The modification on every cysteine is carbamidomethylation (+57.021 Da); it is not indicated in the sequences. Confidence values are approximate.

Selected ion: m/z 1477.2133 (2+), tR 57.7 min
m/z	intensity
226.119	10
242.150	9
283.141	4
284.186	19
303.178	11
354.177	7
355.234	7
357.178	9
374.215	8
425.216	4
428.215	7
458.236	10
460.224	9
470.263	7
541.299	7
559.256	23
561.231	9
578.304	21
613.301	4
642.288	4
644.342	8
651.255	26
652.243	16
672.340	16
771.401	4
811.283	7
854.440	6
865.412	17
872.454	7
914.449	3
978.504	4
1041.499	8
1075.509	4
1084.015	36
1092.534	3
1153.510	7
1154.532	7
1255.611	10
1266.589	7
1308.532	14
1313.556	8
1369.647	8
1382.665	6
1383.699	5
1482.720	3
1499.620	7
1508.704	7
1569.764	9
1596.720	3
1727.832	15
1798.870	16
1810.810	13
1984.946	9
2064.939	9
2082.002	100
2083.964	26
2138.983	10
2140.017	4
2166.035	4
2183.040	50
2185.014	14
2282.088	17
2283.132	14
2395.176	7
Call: MADGLALVTPGEAGTSLNYNLGTEGFAGAR
Match confidence: fairly confident, 90%
Other contenders: -
Mass error: -5.6 ppm | Explained intensity: 55% | Bond coverage: 17 of 29 | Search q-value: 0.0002 | Protein's organism: Myxococcus xanthus
Fragment annotation:
- 303.178: y3 +GAR
- 374.215: y4 +A
- 578.304: y6 +GF
- 865.412: y9 +GTE
- 978.504: y10 +L
- 1092.534: y11 +N
- 1255.611: y12 +Y
- 1369.647: y13 +N
- 1482.720: y14 +L
- 1569.764: y15 +S
- 1727.832: y17 +GT
- 1798.870: y18 +A
- 1984.946: y20 +GE
- 2082.002: y21 +P
- 1041.499: y21++
- 2183.040: y22 +T
- 2282.088: y23 +V
- 2395.176: y24 +L
- 559.256: b6
- 672.340: b7 +L
- 771.401: b8 +V
- 872.454: b9 +T
- 1075.509: y11-NH3
- 2064.939: y21-NH3
- 2166.035: y22-NH3
- 854.440: b9-H2O
- 644.342: a7
- 242.150: GLA internal
- 355.234: GLAL internal
- 357.178: ADGL internal

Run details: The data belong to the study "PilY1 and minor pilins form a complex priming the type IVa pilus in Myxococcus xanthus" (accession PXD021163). Sampled organism(s): Myxococcus xanthus DK 1622. The peptides come from proteins digested with trypsin. For these measurements the instrument was Q Exactive.